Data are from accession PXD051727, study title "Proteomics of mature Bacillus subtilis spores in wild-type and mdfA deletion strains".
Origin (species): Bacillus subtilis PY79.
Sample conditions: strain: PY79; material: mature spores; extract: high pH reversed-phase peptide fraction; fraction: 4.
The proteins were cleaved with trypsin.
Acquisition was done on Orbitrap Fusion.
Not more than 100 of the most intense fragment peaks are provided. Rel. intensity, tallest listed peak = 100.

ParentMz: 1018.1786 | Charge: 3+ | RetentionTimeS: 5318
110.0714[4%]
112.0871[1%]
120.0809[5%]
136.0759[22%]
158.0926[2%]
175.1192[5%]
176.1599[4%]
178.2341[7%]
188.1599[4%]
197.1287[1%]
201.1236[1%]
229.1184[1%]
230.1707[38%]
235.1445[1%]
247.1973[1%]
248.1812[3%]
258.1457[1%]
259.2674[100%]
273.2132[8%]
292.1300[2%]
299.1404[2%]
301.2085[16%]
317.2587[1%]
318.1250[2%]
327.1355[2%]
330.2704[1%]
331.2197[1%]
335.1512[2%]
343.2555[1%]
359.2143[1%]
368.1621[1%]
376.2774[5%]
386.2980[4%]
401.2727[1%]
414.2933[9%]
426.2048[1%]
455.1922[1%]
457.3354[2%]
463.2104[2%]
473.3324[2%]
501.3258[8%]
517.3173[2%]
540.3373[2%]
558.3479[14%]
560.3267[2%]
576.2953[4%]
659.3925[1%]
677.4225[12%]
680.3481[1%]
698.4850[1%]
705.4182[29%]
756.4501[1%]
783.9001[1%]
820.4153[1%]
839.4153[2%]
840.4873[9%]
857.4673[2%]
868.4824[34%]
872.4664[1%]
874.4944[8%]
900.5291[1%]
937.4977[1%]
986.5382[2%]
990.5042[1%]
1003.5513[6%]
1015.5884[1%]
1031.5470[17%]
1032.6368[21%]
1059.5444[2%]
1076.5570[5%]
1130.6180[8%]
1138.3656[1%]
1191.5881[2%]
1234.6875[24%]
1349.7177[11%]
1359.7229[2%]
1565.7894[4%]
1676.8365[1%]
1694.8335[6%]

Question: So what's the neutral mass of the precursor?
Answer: That works out to 3051.514 Da: (m/z − 1.00728) × 3.

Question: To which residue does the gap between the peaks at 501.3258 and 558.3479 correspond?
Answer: The distance between the peaks is 57.0221, which fits the residue mass of glycine (G), 57.0215.

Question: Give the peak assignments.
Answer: 230.1707: intact tag; 868.4824: b6; 705.4182: b5; 1234.6875: y8; 136.0759: Y immonium; 1032.6368: y6; 1031.5470: b7; 301.2085: b1; 558.3479: b4; 677.4225: a5; 1349.7177: y9; 840.4873: a6; 414.2933: b2; 1130.6180: b8; 501.3258: b3; 273.2132: a1; 1694.8335: y12; 1003.5513: a7; 120.0809: F immonium; 175.1192: y1; 576.2953: y4; 386.2980: a2; 1565.7894: y11; 158.0926: y1-NH3; 292.1300: int(SGF); 457.3354: int(K(+229.16)V); 299.1404: int(YY-CO); 318.1250: y2-NH3; 335.1512: y2; 463.2104: y3; 839.4153: y12-NH3++; 473.3324: a3; 540.3373: b4-H2O; 327.1355: int(YY); 560.3267: int(SDK(+229.16)); 1359.7229: b20++; 368.1621: int(GFY); 455.1922: int(SGFY); 1015.5884: y6-NH3; 1676.8365: y12-H2O; 201.1236: int(LS); 426.2048: int(YYV); 659.3925: int(SDK(+229.16)V); 112.0871: R-NH3 immonium; 229.1184: int(LD); 698.4850: int(K(+229.16)VIQ); 258.1457: int(LSG)

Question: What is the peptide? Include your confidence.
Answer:
1. (+229.16)-ALSGFYYVLDESEDSDK(+229.16)VIQC(+57.02)R | high, 99%

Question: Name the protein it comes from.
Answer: Small ribosomal subunit biogenesis GTPase RsgA (rsgA, O34530), residues 9 to 30.